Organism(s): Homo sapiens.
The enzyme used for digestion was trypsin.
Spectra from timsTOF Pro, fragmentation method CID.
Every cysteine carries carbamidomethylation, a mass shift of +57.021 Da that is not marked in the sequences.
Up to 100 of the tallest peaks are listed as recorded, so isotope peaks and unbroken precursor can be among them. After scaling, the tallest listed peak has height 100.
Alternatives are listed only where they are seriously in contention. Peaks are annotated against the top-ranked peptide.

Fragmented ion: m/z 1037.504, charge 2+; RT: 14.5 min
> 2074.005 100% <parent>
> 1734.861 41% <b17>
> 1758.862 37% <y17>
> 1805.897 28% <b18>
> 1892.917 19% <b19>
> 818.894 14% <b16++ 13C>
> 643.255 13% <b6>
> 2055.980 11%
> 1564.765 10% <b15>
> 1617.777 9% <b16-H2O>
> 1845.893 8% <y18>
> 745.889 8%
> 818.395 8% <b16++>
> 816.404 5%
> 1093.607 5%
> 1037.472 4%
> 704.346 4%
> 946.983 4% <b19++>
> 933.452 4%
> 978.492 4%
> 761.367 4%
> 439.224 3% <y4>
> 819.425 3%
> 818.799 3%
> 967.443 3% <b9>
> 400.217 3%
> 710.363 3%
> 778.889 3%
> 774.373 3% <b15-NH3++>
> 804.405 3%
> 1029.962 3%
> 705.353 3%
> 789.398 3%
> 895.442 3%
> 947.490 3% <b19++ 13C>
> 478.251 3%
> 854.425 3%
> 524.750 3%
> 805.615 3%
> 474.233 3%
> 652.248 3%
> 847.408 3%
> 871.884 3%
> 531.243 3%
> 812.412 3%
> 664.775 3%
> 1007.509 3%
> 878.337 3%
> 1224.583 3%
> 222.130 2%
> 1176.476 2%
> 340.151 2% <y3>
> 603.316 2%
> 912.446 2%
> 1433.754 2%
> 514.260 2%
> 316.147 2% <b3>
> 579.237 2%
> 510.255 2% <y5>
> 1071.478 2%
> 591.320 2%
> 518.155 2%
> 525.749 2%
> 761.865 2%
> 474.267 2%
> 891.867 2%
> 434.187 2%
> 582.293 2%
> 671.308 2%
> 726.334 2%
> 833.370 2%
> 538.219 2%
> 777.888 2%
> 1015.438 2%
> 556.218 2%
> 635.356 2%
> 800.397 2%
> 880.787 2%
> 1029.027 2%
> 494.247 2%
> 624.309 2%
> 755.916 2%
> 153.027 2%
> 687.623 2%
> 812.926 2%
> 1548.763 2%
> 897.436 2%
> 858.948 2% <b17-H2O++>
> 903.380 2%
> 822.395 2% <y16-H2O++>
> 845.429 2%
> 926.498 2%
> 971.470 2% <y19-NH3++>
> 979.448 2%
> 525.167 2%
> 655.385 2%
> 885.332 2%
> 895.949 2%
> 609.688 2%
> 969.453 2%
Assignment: DLSPDDPQVQKAAQAAVASY (65%); something unlisted (35%)